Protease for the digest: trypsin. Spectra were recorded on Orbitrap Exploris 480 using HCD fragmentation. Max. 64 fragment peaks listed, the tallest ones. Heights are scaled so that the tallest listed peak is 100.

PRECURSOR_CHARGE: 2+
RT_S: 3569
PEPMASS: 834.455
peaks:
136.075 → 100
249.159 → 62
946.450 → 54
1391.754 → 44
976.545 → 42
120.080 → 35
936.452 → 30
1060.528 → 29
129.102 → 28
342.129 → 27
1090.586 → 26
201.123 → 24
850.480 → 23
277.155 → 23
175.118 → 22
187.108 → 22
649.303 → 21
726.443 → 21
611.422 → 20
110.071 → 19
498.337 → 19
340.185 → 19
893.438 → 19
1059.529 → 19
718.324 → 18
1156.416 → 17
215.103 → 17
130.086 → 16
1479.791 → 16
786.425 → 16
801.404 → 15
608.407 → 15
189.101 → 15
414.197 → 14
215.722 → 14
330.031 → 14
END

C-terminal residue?
Arginine (R)

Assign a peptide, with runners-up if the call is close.
YISTLNSYDLPILR
Reliability: 99%
Not ruled out: -

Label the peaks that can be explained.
{"immonium Y": 136.075, "a2+": 249.159, "y12+": 1391.754, "y8+": 976.545, "y9+": 1090.586, "internal IS": 201.123, "b2+": 277.155, "y1+": 175.118, "y6+": 726.443, "y5+": 611.422, "y4+": 498.337}

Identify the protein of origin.
Cruciferin BnC1 (BnC1, P33523, Brassica napus), residues 330 to 343; number of other genes with the same peptide: 7.

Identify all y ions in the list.
y1, y4, y5, y6, y8, y9 and y12.

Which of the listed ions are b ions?
b2.

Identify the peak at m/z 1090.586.
You are looking at y9+ at m/z 1090.586, which corresponds to the last 9 residues (NSYDLPILR), charge 1+.